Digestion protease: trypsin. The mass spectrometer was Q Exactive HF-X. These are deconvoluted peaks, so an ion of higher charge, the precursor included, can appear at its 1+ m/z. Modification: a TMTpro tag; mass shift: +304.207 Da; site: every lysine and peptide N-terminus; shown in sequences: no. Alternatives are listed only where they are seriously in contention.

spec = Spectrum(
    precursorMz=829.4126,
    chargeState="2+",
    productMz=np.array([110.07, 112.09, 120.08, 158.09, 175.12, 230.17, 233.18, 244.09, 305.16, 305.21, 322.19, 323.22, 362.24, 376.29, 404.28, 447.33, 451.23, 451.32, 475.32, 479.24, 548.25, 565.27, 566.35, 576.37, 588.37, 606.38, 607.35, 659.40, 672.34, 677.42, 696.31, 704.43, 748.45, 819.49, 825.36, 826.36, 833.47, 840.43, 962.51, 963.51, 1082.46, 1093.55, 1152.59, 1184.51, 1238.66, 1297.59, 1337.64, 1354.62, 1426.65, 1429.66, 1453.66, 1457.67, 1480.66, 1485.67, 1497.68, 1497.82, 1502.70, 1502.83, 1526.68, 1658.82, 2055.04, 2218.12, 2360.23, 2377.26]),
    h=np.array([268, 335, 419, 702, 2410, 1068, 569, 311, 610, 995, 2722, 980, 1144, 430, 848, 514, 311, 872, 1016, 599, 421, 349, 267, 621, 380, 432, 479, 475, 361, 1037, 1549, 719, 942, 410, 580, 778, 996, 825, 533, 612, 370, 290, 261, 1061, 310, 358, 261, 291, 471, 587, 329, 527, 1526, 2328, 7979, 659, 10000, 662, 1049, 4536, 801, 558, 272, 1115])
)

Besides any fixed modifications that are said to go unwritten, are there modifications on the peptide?
Yes. Modification(s): deamidation on Q6.

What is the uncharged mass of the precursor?
From (m/z − 1.00728) × 2 we get 1656.811 Da.

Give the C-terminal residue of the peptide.
R, that is, arginine.

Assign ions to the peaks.
322.19  y(2)+
175.12  y(1)+
696.31  y(5)+
362.24  b(1)+
475.32  b(2)+
833.47  b(5)+
305.21  whole tag
704.43  b(4)+
158.09  y(1)-NH3+
576.37  b(3)+
963.51  b(6)+ iso1
305.16  y(2)-NH3+
825.36  y(6)+
962.51  b(6)+
447.33  a(2)+
548.25  y(4)-NH3+
120.08  Imm-F
1082.46  y(8)+
565.27  y(4)+
112.09  Imm-R-NH3
451.23  y(3)+
1093.55  b(7)+

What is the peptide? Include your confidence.
GITQEQ(deam)MNEFR
P(correct): 99%

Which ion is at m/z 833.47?
The ion at m/z 833.47 is b(5)+, corresponding to the first 5 residues (GITQE), charge 1+.